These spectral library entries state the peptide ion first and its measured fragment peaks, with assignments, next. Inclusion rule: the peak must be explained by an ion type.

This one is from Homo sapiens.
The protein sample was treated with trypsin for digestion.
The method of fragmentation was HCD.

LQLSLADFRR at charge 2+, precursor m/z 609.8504
112.087 3 immonium R-NH3
120.081 3 immonium F
173.128 3 int. LS-CO
175.118 57 y(1)
201.123 8 int. LS
214.154 8 a(2)
225.122 23 b(2)-NH3
242.149 100 b(2)
304.175 3 int. FR
329.180 3 int. QLS
331.217 2 y(2)
355.235 14 b(3)
389.217 2 y(6)^2
424.253 8 b(4)-H2O
432.736 10 y(7)^2
442.265 3 b(4)
460.276 4 y(3)-H2O
461.262 10 y(3)-NH3
478.286 57 y(3)
489.279 26 y(8)^2
544.301 4 y(9)-H2O^2
544.795 17 y(9)-NH3^2
553.309 23 y(9)^2
575.304 3 y(4)-H2O
576.290 4 y(4)-NH3
593.322 11 y(4)
600.844 25 parent-H2O^2
646.333 4 y(5)-H2O
647.329 16 y(5)-NH3
664.348 10 y(5)
741.410 10 b(7)
760.409 12 y(6)-NH3
777.435 4 y(6)
846.455 17 y(7)-H2O
847.439 31 y(7)-NH3
864.471 15 y(7)
959.537 17 y(8)-H2O
960.526 38 y(8)-NH3
977.543 19 y(8)
1044.571 20 b(9)
Confidence in the match: 99%

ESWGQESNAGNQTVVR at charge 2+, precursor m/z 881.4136
159.092 68 immonium W
175.119 42 y(1)
186.088 6 int. GQ
258.108 5 int. QE
274.188 34 y(2)
372.169 7 int. WGQ
373.255 11 y(3)
385.150 26 b(3)-H2O
403.166 5 b(3)
442.171 27 b(4)-H2O
459.197 6 int. SWGQ
460.184 5 b(4)
474.302 27 y(4)
570.229 7 b(5)-H2O
588.242 11 b(5)
602.359 10 y(5)
642.814 11 y(12)-H2O^2
671.821 6 y(13)-NH3^2
680.332 19 y(13)^2
699.267 6 b(6)-H2O
716.405 10 y(6)
764.858 9 y(14)-NH3^2
773.436 67 y(7)
844.465 54 y(8)
958.505 43 y(9)
1045.539 100 y(10)
1157.550 10 y(11)-NH3
1174.582 78 y(11)
1302.632 21 y(12)
1341.656 7 y(13)-H2O
1359.660 51 y(13)
Confidence in the match: 99%

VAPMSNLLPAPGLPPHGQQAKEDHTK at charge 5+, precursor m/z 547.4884
110.072 5 immonium H
129.102 6 y(1)-H2O
130.086 3 y(1)-NH3
143.118 10 a(2)
147.113 5 y(1)
171.113 7 b(2)
240.170 5 a(3)
248.160 5 y(2)
268.166 19 b(3)
315.169 4 int. SNL
316.132 4 int. PMS
365.220 5 int. PGLP
385.217 9 y(3)
430.176 12 int. PMSN
459.228 7 y(12)^3
491.580 18 y(13)^3
500.243 4 y(4)
543.260 29 int. PMSNL
571.281 4 y(10)^2
580.633 73 y(16)^3
582.273 5 b(6)-H2O
600.280 12 b(6)
604.310 3 y(17)^3
639.813 11 y(11)^2
656.342 9 int. PMSNLL
679.334 5 y(12)-H2O^2
685.370 4 a(7)
688.343 11 y(12)^2
696.338 12 b(7)-NH3
713.365 22 b(7)
727.855 22 y(13)-H2O^2
736.865 100 y(13)^2
793.401 6 y(14)^2
821.915 11 y(15)^2
861.440 9 y(16)-H2O^2
870.444 51 y(16)^2
905.964 5 y(17)^2
1141.565 5 y(10)
Confidence in the match: 99%